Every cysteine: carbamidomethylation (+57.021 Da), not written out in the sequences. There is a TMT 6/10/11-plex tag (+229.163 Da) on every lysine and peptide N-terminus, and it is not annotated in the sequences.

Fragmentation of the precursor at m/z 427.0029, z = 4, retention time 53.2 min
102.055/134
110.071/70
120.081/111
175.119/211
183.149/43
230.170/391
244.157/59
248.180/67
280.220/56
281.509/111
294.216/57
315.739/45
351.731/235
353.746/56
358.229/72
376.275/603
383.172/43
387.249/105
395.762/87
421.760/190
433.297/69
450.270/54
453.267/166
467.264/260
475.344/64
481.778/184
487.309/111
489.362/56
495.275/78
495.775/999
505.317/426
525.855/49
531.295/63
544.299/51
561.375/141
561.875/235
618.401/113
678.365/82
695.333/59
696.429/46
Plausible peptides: {"KDACGPLEK": "firm"}
Modifications: only the fixed ones; Formula: C66[13C]12H132N15[15N]3O21S; Calculated mass: 1703.9849 Da; Precursor error: -1.4 ppm; Backbone bonds with an ion: 8 of 8; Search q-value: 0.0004; Residues whose order the peaks leave open: none
Peaks accounted for:
102.055/134 = imm. E
110.071/70 = ?
120.081/111 = ?
175.119/211 = ?
183.149/43 = ?
230.170/391 = whole tag
244.157/59 = y2-H2O^2
248.180/67 = ?
280.220/56 = ?
281.509/111 = ?
294.216/57 = b1^2
315.739/45 = ?
351.731/235 = b2^2
353.746/56 = ?
358.229/72 = y4^2
376.275/603 = y1
383.172/43 = ?
387.249/105 = b3^2
395.762/87 = ?
421.760/190 = ?
433.297/69 = ?
450.270/54 = ?
453.267/166 = ?
467.264/260 = b4^2
475.344/64 = ?
481.778/184 = ?
487.309/111 = y2-H2O
489.362/56 = ?
495.275/78 = ?
495.775/999 = b5^2
505.317/426 = y2
525.855/49 = ?
531.295/63 = ?
544.299/51 = b6^2
561.375/141 = ?
561.875/235 = ?
618.401/113 = y3
678.365/82 = ?
695.333/59 = ?
696.429/46 = ?

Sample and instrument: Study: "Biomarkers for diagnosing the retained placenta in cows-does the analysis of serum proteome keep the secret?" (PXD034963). The sample derives from Bos taurus. Recorded for this sample: material: serum; time: 12-24 h after calving; mixed groups: retained placenta and physiologic puerperium samples plus pooled internal standard. Enzyme: trypsin. MS used: Q Exactive.